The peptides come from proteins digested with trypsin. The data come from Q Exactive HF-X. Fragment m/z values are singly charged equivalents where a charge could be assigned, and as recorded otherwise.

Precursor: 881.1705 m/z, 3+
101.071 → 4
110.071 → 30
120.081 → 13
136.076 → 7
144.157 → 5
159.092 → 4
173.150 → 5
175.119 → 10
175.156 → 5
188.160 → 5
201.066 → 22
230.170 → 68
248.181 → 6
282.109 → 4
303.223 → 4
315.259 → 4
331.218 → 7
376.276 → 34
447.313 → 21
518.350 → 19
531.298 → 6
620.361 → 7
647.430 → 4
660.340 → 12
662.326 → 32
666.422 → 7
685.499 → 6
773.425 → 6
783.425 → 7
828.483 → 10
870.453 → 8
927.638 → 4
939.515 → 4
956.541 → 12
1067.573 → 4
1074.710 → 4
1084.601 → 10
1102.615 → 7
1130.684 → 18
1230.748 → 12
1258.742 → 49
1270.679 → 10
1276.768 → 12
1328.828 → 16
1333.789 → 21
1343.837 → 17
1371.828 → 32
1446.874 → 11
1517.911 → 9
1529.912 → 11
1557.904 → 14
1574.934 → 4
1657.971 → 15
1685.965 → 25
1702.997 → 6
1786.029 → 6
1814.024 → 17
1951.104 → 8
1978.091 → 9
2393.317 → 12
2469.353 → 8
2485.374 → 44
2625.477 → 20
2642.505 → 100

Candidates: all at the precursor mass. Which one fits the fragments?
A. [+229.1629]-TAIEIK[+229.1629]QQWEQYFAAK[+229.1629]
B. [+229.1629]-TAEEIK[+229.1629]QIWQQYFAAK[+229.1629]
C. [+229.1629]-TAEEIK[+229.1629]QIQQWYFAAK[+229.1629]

B, namely [+229.1629]-TAEEIK[+229.1629]QIWQQYFAAK[+229.1629].

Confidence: 0.99
Peak labels: 101.071: imm. Q, 120.081: imm. F, 136.076: imm. Y, 159.092: imm. W, 230.170: cleaved tag, 303.223: a1, 331.218: b1, 376.276: y1, 447.313: y2, 518.350: y3, 531.298: b3, 660.340: b4, 773.425: b5, 828.483: y5, 939.515: y6-NH3, 956.541: y6, 1067.573: y7-NH3, 1084.601: y7, 1130.684: b6, 1230.748: a7, 1258.742: b7, 1270.679: y8, 1343.837: a8, 1371.828: b8, 1529.912: a9, 1557.904: b9, 1657.971: a10, 1685.965: b10, 1786.029: a11, 1814.024: b11